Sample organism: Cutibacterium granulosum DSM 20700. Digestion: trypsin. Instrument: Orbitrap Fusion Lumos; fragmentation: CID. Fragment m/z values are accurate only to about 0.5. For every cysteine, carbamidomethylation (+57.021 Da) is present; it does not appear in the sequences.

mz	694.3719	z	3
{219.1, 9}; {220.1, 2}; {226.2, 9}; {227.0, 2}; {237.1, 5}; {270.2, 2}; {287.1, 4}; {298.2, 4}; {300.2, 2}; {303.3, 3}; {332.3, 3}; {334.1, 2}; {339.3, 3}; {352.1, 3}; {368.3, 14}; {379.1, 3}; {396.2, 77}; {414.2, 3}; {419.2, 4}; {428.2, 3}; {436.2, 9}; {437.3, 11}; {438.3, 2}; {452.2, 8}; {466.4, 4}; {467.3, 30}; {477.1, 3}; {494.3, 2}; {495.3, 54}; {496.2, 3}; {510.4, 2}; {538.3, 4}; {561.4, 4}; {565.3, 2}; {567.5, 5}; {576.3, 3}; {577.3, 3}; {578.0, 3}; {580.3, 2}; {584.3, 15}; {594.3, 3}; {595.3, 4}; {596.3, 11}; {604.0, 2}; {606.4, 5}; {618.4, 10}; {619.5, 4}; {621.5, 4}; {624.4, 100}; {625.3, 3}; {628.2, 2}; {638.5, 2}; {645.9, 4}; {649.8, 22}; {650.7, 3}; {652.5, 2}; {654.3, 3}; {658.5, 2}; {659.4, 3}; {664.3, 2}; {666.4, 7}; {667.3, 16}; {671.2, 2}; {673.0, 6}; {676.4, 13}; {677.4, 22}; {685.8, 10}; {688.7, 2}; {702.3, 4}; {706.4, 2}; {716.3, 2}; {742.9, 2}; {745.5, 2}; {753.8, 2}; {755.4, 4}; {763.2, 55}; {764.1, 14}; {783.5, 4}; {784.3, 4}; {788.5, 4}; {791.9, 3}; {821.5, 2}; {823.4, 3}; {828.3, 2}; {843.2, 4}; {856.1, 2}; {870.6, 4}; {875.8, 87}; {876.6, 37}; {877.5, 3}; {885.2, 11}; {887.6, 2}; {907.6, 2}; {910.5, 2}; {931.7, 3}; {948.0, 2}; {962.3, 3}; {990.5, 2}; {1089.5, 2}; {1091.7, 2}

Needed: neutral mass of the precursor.
2080.094 Da. Working: subtract the proton mass 1.00728 from the m/z, then multiply by 3.

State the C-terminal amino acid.
That is arginine (R).

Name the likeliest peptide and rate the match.
FAIPKPEPLRTEHENFR
Probability correct: 99%
Alternatives: none found

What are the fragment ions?
436.2: y3, 702.3: y5, 649.8: y10²⁺, 763.2: y12²⁺, 875.8: y14²⁺, 584.3: y14³⁺, 219.1: b2, 332.3: b3, 654.3: b6, 783.5: b7

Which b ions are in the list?
b2, b3, b6 and b7.